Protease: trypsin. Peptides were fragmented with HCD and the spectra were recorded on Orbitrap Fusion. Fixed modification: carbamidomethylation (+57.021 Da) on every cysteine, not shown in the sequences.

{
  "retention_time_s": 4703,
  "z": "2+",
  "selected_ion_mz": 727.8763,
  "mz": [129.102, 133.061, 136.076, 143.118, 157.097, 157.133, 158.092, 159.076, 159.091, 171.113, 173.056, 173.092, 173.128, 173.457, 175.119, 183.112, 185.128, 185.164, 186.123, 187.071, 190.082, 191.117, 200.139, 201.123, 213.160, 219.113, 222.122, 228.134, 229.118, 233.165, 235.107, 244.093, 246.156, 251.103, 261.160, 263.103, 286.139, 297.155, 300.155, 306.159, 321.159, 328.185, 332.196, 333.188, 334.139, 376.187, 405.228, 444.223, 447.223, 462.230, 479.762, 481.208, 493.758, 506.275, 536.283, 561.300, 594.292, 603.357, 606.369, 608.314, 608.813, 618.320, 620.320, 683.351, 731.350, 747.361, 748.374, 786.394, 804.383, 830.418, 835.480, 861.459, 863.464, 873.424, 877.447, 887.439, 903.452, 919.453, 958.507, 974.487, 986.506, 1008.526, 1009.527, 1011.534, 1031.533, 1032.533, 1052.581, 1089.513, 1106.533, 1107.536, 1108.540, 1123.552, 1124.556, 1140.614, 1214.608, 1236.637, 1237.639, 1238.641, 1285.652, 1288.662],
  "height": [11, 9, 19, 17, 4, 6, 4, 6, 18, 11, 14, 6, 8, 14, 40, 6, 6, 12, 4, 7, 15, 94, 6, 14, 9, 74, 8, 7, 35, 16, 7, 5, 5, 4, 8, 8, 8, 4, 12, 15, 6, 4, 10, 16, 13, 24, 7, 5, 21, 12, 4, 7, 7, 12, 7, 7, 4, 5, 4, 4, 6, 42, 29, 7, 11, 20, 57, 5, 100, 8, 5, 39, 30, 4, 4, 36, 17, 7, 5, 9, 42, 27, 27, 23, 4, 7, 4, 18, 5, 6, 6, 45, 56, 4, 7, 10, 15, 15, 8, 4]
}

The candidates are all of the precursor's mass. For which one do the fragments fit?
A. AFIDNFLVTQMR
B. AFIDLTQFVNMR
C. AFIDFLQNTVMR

Option C, AFIDFLQNTVMR.

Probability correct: 0.99
Fragment annotation: 158.092: y1-NH3, 175.119: y1, 191.117: a2, 219.113: b2, 306.159: y2, 332.196: b3, 376.187: int(FID), 405.228: y3, 447.223: b4, 506.275: y4, 594.292: b5, 620.320: y5, 683.351: y11-H2O^2, 731.350: y6-NH3, 748.374: y6, 861.459: y7, 1008.526: y8, 1009.527: y8+i, 1106.533: y9-NH3, 1107.536: y9-NH3+i, 1108.540: y9-NH3+2i, 1123.552: y9, 1124.556: y9+i, 1236.637: y10, 1237.639: y10+i, 1238.641: y10+2i